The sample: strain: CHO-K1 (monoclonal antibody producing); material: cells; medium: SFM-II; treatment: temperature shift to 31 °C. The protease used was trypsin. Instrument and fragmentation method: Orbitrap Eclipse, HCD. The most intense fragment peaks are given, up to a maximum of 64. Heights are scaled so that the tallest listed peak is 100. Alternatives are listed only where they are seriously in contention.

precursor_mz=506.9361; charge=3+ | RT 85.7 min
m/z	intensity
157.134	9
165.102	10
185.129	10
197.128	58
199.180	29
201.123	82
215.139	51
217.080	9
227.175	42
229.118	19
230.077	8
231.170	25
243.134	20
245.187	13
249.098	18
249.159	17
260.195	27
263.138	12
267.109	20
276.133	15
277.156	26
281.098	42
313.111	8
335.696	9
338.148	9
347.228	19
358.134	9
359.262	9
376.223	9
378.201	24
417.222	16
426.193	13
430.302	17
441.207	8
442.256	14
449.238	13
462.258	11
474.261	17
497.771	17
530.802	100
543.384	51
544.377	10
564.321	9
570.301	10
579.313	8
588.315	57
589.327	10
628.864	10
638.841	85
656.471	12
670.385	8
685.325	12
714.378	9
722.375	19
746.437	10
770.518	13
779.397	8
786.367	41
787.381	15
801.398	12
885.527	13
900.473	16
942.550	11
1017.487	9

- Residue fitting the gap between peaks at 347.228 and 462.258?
  The two peaks differ by 115.030; this matches aspartate (D), residue mass 115.027.

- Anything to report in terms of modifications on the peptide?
  No modifications to list.

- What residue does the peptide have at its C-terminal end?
  Lysine [K].

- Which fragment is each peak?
  260.195 y2 +LK, 347.228 y3 +S, 462.258 y4 +D, 474.261 y8 2+, 530.802 y9 2+ +L, 588.315 y10 2+ +D, 638.841 y11 2+ +T, 243.134 b2 +EL, 579.313 y10-H2O 2+, 215.139 a2

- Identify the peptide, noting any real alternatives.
    ELTDLRSELDSLK: secure
Probably co-isolated: AGDNILAVLK, 2+, precursor 507.30. Ions: 358.134 b4, 359.262 y3, 430.302 y4, 543.384 y5, 656.471 y6